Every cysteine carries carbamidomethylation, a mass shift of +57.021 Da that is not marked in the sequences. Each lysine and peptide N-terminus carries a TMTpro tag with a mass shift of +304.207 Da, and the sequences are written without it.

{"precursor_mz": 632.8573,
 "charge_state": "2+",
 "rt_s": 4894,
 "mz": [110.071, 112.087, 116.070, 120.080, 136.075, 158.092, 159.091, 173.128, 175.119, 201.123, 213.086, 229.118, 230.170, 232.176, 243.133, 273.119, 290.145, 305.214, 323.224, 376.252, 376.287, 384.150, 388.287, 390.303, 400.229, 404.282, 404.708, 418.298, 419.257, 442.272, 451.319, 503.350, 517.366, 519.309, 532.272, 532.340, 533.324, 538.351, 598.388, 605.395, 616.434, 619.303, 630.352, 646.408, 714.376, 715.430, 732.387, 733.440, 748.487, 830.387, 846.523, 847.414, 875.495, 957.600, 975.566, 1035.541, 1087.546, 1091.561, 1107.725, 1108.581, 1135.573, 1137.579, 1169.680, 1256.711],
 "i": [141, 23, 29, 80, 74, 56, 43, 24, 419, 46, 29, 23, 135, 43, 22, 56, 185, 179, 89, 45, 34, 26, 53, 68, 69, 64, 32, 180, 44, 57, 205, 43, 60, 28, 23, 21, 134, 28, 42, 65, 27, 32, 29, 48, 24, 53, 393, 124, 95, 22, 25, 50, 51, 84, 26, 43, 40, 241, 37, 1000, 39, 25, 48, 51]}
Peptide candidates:
  LDLSLEDR 99%
PTMs: only the fixed ones | Elemental formula: C48[13C]7H94N12[15N]2O19 | Theoretical neutral mass: 1263.6995 Da | Precursor error: +0.4 ppm | Matched intensity: 38% | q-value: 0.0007 | Protein: DNA repair protein XRCC1 (Xrcc1, Q60596) | Organism: Mus musculus | Measured neutral mass: 1263.700 Da
Matched peaks: 112.09 -> immonium R-NH3; 158.09 -> y1-NH3; 175.12 -> y1; 273.12 -> y2-NH3; 290.15 -> y2; 305.21 -> cleaved tag; 390.30 -> a1; 418.30 -> b1; 532.27 -> y4; 533.32 -> b2; 619.30 -> y5; 646.41 -> b3; 714.38 -> y6-H2O; 715.43 -> b4-H2O; 732.39 -> y6; 733.44 -> b4; 830.39 -> y7-NH3; 846.52 -> b5; 847.41 -> y7; 975.57 -> b6

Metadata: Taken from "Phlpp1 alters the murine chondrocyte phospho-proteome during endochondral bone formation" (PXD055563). Source organism: Mus musculus. Conditions of this sample: material: chondrocytes; extract: total protein (unenriched); fraction: 11. Protease for the digest: trypsin. MS instrument: Orbitrap Fusion Lumos.